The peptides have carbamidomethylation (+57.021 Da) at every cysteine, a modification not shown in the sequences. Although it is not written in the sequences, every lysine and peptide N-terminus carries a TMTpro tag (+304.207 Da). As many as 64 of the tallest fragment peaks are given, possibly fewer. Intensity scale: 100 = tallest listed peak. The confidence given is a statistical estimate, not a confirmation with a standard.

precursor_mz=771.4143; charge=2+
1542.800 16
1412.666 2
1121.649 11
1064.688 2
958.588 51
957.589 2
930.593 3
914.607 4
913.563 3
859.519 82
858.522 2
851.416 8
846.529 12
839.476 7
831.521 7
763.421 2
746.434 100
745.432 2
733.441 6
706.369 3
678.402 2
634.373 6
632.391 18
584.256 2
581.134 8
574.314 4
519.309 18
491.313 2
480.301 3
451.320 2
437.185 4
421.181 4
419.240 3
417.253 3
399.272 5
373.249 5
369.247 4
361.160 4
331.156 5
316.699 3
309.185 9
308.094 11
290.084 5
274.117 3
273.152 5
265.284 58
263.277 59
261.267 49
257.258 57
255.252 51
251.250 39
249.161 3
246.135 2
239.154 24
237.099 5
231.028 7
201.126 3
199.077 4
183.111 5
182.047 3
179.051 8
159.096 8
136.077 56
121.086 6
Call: DVLNLVYLCE - almost certain, 99%
Calculated mass: 1540.8132 Da
Precursor mass error: +0.6 ppm
Matched intensity: 40%
Bonds covered: 7 of 9
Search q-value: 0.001
Ions assigned: 136.077 = Y immonium, 290.084 = y2-H2O+, 308.094 = y2+, 437.185 = int. YLC, 491.313 = a2+, 519.309 = b2+, 632.391 = b3+, 746.434 = b4+, 831.521 = a5+, 859.519 = b5+, 930.593 = a6+, 958.588 = b6+, 1121.649 = b7+

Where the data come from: Organism of origin: Cricetulus griseus. Sample details: run type: fraction series; strain: CHO-K1 GS; material: cells; extract: tryptic peptides, high pH reversed-phase fraction; fraction: fraction 3. Digestion: trypsin. Instrument used: timsTOF Pro.